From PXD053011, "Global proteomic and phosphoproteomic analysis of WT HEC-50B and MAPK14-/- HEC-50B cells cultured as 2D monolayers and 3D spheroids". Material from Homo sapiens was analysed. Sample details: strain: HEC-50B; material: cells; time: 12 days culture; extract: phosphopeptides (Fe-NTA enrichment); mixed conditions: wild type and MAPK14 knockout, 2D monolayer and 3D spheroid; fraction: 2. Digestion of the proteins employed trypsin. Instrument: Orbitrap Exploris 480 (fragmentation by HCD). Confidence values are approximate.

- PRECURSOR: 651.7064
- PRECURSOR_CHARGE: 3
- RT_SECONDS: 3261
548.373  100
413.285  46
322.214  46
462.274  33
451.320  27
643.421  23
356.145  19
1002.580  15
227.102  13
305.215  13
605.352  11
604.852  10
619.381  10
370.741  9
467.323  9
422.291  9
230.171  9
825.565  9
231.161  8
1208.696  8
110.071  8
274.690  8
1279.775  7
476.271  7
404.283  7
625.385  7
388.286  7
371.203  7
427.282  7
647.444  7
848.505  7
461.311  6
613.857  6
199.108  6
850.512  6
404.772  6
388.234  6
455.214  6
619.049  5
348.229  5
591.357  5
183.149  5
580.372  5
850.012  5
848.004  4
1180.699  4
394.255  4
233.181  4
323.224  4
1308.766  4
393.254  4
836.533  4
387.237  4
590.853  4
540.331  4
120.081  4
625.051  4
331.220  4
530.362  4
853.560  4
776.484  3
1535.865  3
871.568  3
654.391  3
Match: [TMTpro]-RLS[Phospho]PIPEEVPK[TMTpro], probability 99%
Molecular formula: C73[13C]14H148N17[15N]4O26P | Calculated mass: 1952.0993 Da | Bond coverage: 7 of 10 | From protein: Remodeling and spacing factor 1 (RSF1, Q96T23) | Species: Homo sapiens | Measured neutral mass: 1952.097 Da | Cleavage: one end was not made by the enzyme | Residues the ladder does not order: L2-S3, P4-I5, P6-E7
Marked peaks: [(199.108, "internal PE-CO"), (227.102, "internal PE"), (231.161, "b1++"), (274.690, "y2++"), (305.215, "tag ion"), (322.214, "b3-H3PO4++"), (356.145, "internal PEE"), (370.741, "b4-H3PO4++"), (371.203, "b3++"), (427.282, "b5-H3PO4++"), (451.320, "y1"), (455.214, "internal PEEV"), (461.311, "b1"), (476.271, "b5++"), (530.362, "y2-H2O"), (540.331, "b7-H3PO4++"), (548.373, "y2"), (604.852, "b8-H3PO4++"), (605.352, "b8-H3PO4++ 13C"), (619.049, "precursor-H3PO4+++"), (619.381, "precursor-H3PO4+++ 13C"), (643.421, "b3-H3PO4"), (647.444, "y3"), (654.391, "b9-H3PO4++"), (776.484, "y4"), (853.560, "b5-H3PO4"), (1002.580, "y6"), (1208.696, "b8-H3PO4")]